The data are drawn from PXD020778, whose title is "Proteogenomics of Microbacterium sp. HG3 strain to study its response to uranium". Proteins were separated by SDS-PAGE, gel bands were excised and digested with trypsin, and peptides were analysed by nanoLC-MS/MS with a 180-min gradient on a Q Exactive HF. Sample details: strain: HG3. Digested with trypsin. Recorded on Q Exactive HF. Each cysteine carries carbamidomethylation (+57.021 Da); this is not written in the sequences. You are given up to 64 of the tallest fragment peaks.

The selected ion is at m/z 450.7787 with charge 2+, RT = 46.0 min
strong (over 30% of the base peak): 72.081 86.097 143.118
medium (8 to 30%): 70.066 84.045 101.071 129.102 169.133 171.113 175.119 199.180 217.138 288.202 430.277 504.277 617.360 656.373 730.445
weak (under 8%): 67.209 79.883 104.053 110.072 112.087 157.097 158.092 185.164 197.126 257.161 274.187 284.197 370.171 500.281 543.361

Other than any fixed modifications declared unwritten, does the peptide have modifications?
Negative.

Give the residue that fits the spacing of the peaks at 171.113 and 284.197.
The spacing of 113.084 matches leucine or isoleucine (L/I), whose residue mass is 113.084.

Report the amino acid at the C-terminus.
R, that is, arginine.

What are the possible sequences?
AVLISELR
Confidence in the match: almost certain, 99%
Lower-ranked matches: none

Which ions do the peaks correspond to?
72.081 immonium V
84.045 immonium E-18
86.097 immonium L/I
112.087 immonium R-17
143.118 a2
158.092 y1-17
171.113 b2
175.119 y1
284.197 b3
288.202 y2
504.277 y4
617.360 y5
730.445 y6

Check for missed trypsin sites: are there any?
Zero.

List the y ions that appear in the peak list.
y1, y2, y4, y5 and y6.

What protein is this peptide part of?
ABC transporter permease (NS220_08015, A0A147EXJ8, Microbacterium testaceum), residues 118 to 125; it is shared, with other genes numbering 3.

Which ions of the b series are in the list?
b2 and b3.